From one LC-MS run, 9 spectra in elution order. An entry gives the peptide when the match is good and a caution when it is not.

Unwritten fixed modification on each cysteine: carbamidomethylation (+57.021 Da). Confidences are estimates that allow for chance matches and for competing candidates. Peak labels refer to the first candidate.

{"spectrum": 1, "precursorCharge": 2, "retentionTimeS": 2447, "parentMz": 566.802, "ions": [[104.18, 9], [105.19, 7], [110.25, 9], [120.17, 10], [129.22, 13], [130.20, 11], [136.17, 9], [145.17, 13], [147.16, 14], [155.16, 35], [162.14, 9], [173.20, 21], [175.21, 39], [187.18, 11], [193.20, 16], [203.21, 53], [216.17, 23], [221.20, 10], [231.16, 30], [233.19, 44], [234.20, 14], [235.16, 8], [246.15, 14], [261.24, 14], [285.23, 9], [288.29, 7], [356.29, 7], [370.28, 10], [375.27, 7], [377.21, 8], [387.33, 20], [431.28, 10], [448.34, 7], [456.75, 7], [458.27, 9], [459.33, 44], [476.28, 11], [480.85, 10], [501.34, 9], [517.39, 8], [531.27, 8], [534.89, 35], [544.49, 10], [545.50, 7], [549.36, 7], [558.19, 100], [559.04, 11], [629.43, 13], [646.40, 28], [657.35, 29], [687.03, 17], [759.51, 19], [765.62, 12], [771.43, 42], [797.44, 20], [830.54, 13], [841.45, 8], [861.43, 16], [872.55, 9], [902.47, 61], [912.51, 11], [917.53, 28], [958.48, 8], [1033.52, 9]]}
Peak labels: 129.22 [y1-H2O+]; 136.17 [Y immonium]; 147.16 [y1+]; 187.18 [y2-NH3+]; 233.19 [a2+]; 261.24 [b2+]; 375.27 [b3+]; 448.34 [a4+]; 458.27 [b4-H2O+]; 459.33 [y5+]; 476.28 [b4+]; 657.35 [y7+ or b6-NH3+]; 771.43 [b7+]; 872.55 [y9+]; 912.51 [b9-NH3+]; 958.48 [a10+]
Sequences that fit:
  (+26)-AYNTVVPASGK 70%
  other 30%

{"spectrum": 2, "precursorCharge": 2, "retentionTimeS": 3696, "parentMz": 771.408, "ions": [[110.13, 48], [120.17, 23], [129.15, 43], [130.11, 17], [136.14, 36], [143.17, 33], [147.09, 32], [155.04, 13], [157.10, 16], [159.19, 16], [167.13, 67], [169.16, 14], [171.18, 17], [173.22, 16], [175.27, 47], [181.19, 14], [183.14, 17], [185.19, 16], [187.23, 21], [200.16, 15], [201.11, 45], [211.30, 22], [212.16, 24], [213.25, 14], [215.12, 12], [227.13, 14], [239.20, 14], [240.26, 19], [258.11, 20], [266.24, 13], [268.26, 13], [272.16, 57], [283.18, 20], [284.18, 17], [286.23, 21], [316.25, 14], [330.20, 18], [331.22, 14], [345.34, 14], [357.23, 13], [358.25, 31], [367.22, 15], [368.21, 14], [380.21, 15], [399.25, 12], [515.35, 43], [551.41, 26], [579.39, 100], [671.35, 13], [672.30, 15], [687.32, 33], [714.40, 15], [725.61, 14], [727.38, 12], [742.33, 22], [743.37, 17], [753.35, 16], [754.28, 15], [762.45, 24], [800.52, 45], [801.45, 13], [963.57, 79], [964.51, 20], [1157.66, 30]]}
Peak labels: none made
Sequences that fit: not identified

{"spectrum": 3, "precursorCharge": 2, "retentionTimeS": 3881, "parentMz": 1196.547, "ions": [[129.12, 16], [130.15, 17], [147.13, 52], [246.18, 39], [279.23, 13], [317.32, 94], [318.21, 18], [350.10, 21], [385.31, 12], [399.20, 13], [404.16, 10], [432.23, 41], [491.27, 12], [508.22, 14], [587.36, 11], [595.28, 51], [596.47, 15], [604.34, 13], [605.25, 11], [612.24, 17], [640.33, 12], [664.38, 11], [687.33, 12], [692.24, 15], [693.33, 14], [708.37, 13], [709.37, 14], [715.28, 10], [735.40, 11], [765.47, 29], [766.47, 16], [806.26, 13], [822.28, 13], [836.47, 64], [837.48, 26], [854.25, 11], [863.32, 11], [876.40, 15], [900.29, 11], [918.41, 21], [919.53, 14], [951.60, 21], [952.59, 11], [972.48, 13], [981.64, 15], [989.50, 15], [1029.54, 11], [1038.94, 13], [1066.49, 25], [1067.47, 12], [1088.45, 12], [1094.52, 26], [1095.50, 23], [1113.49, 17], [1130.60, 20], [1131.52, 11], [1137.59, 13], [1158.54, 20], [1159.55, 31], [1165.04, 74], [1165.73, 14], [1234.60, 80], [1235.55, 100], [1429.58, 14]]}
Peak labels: 129.12 [y1-H2O+]; 130.15 [y1-NH3+]; 147.13 [y1+]; 246.18 [y2+]; 317.32 [y3+]; 432.23 [y4+]; 587.36 [b5-NH3+]; 595.28 [y5+]; 596.47 [y5+ iso1]; 604.34 [b5+]; 708.37 [y6+]; 765.47 [y7+]; 766.47 [y7+ iso1]; 822.28 [b7+]; 836.47 [y8+]; 837.48 [y8+ iso1]; 876.40 [b8-NH3+]; 951.60 [y9+]; 952.59 [y9+ iso1]; 1137.59 [y11+]; 1158.54 [b11+]; 1234.60 [y12+]
Sequences that fit:
  LSANW(diox)M(ox)AAAGHPGEDAGLYDAVK 85%
  other 15%
Chemical formula: C103H154N28O36S

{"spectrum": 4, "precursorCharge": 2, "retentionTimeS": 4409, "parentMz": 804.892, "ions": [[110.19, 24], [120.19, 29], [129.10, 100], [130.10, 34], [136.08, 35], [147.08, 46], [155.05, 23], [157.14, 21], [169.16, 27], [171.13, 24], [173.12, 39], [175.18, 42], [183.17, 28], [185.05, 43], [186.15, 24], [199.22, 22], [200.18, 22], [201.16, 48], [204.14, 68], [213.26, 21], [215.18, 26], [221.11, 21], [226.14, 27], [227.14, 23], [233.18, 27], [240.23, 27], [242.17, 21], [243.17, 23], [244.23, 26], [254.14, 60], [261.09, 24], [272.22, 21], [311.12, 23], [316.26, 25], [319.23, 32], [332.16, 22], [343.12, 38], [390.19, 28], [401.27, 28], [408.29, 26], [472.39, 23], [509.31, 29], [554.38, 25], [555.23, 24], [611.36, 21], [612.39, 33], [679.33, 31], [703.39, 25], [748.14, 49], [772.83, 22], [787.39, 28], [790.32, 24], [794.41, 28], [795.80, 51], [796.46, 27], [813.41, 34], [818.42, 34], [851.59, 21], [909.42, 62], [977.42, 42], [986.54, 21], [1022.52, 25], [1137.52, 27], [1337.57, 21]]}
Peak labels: 120.19 [F immonium]; 129.10 [y1-H2O+]; 147.08 [y1+]; 244.23 [a3+]; 254.14 [b3-H2O+]; 272.22 [b3+]; 343.12 [b4+]; 390.19 [y4-H2O+]; 408.29 [y4+]; 509.31 [y5+]; 679.33 [y7+]; 787.39 [a8+]; 794.41 [y8+]; 795.80 [precursor-H2O++]; 909.42 [y9+]; 1022.52 [y10+]; 1137.52 [y11+]; 1337.57 [y13+]
Sequences that fit:
  GTIAEDLN(deam)DGLTGGFK 98%
Chemical formula: C69H109N17O27

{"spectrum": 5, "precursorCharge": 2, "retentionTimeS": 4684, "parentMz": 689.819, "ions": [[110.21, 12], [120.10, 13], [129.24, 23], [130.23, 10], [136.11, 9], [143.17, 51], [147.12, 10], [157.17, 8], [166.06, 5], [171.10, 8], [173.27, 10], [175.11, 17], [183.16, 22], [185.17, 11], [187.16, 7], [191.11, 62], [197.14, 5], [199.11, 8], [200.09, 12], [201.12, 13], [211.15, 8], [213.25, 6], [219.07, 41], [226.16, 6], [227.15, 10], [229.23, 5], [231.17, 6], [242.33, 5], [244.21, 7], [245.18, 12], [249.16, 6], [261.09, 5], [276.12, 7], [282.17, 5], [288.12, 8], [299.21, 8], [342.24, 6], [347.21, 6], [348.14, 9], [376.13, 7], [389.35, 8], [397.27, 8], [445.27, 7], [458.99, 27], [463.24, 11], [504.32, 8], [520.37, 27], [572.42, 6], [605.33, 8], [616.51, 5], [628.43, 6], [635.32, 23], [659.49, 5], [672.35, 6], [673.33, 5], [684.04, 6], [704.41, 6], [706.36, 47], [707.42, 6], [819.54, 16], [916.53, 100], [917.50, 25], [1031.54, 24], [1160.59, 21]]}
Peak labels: 157.17 [y1-H2O+]; 175.11 [y1+]; 191.11 [a2+]; 201.12 [b2-H2O+]; 219.07 [b2+]; 276.12 [y2+]; 348.14 [b3+]; 389.35 [y3+]; 445.27 [b4-H2O+]; 458.99 [y8++]; 463.24 [b4+]; 520.37 [y4+]; 635.32 [y5+]; 673.33 [b6+]; 706.36 [y6+]; 707.42 [y6+ iso1]; 819.54 [y7+]; 916.53 [y8+]; 917.50 [y8+ iso1]; 1031.54 [y9+]; 1160.59 [y10+]
Sequences that fit:
  SMQ(deam)DPIADMLTR 99%
Chemical formula: C56H95N15O21S2

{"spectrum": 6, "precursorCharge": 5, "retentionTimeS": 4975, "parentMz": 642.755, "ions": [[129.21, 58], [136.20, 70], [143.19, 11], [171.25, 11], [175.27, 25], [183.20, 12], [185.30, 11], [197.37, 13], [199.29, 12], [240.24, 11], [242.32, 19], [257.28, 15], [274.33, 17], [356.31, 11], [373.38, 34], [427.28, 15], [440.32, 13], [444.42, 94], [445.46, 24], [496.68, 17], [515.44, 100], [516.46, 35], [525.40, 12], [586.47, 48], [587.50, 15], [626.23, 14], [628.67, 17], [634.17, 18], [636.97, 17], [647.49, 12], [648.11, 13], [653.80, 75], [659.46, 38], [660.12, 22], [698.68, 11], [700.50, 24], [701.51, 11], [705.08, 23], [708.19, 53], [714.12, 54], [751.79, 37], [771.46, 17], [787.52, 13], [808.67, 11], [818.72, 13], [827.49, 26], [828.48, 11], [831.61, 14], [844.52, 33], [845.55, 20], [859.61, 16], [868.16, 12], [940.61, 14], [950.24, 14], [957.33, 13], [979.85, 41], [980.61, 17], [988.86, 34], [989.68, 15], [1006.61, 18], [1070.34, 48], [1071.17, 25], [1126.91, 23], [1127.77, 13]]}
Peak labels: 136.20 [Y immonium]; 175.27 [y1+]; 242.32 [b2+]; 257.28 [y2-NH3+]; 274.33 [y2+]; 356.31 [y3-NH3+]; 373.38 [y3+]; 444.42 [y4+]; 445.46 [y4+ iso1]; 515.44 [y5+]; 516.46 [y5+ iso1]; 525.40 [b5+]; 586.47 [y6+]; 587.50 [y6+ iso1]; 659.46 [b18+++]; 700.50 [y7+]; 701.51 [y7+ iso1]; 714.12 [b19+++]; 751.79 [b20+++]; 771.46 [b7+]; 787.52 [y8+]; 827.49 [y9-NH3+]; 828.48 [y9-NH3+ iso1]; 844.52 [y9+]; 845.55 [y9+ iso1]; 950.24 [y18-H2O++]; 988.86 [b18++]; 1070.34 [b19++]; 1126.91 [b20++]
Sequences that fit:
  KLPADM(ox)VIIASHRPDITTYLLGSNAAAVVR via the M+1 peak 99%
Chemical formula: C142H238N40O42S

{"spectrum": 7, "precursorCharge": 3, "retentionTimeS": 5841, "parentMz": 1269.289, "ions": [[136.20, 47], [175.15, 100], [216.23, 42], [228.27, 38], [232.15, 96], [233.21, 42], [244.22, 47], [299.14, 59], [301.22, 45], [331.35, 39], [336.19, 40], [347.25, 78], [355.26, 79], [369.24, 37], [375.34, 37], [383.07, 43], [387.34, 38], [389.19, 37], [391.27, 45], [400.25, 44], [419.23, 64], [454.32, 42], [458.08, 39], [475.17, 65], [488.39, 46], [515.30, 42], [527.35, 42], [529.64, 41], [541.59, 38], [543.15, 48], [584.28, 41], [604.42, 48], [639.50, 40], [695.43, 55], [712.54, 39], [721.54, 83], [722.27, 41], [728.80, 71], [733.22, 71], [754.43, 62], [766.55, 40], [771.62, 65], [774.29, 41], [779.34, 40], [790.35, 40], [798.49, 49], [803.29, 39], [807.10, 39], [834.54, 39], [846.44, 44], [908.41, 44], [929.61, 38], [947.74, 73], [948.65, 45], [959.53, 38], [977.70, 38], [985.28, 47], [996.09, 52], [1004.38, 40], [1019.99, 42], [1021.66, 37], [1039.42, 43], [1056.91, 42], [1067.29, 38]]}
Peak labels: 175.15 [y1+]; 232.15 [y2+]; 347.25 [y3+]; 475.17 [y4+]; 604.42 [y5+]; 721.54 [b13++]; 733.22 [y6+]; 774.29 [b6+]; 834.54 [y7+]; 947.74 [y17++]; 959.53 [b8+]; 1004.38 [y18++]
Sequences that fit:
  VEM(ox)FNHQGALANLTAAINTTTSNIQSLNTEEKDGR via the M+1 peak 95%
Chemical formula: C158H258N48O59S

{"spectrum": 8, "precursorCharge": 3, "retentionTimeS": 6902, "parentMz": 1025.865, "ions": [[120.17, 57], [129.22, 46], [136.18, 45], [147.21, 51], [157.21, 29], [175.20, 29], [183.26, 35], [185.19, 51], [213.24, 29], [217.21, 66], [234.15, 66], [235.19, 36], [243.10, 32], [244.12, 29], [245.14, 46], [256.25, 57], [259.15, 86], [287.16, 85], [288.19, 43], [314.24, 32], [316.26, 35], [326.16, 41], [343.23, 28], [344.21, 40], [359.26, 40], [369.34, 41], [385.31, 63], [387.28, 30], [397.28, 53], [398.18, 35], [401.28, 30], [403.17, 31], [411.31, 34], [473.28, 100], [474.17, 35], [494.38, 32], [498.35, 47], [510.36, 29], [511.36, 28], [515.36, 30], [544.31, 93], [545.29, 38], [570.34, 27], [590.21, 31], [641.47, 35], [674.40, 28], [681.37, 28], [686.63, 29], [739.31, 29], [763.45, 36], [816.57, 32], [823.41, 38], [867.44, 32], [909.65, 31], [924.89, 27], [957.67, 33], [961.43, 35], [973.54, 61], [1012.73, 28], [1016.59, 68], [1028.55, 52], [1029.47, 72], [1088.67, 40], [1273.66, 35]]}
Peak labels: 120.17 [F immonium]; 147.21 [y1+]; 157.21 [a2+]; 185.19 [b2+]; 256.25 [b3+]; 359.26 [y3+]; 369.34 [b4+]; 498.35 [b5+]; 515.36 [y5+]; 763.45 [y7+]; 973.54 [y9+]; 1088.67 [y10+]; 1273.66 [y12+]
Sequences that fit:
  AIALEPDLIMFDEPFVGQDPITM(ox)GVLVK via the M+1 peak 90%
Chemical formula: C141H224N30O42S2

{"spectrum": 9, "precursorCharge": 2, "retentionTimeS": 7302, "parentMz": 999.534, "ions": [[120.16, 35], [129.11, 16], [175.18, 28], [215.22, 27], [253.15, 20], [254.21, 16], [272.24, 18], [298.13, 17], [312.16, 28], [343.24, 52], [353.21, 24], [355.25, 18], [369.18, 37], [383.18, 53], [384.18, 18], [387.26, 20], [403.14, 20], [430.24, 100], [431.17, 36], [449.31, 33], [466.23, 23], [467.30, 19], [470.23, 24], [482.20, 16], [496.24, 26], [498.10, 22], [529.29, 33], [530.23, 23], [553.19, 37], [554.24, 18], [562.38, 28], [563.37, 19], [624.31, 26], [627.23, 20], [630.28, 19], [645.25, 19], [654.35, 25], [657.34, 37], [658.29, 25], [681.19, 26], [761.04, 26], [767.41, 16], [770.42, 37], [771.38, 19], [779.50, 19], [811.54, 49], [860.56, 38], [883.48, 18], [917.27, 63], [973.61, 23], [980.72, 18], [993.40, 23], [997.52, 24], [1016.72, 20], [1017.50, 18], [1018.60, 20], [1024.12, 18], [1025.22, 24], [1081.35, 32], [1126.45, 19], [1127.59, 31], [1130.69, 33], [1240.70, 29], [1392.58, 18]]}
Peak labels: 175.18 [y1+]; 298.13 [b3-H2O+]; 343.24 [y3+]; 369.18 [b4-H2O+]; 387.26 [b4+]; 430.24 [y4+]; 431.17 [y4+ iso1]; 529.29 [y5+]; 627.23 [b6-H2O+]; 645.25 [b6+]; 657.34 [y6+]; 770.42 [y7+]; 771.38 [y7+ iso1]; 883.48 [y8+]; 997.52 [y9+]
Sequences that fit:
  ESVAEELLENLLQVSPAR via the M+1 peak 99%
Chemical formula: C86H145N23O31

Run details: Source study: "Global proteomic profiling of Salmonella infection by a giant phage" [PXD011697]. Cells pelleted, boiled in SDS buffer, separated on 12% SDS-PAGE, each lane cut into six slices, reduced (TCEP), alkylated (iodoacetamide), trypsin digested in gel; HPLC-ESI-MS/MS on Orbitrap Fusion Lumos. Digested with trypsin. MS/MS acquired on Orbitrap Fusion Lumos. Fragment masses are of low resolution, good to about 0.5 m/z.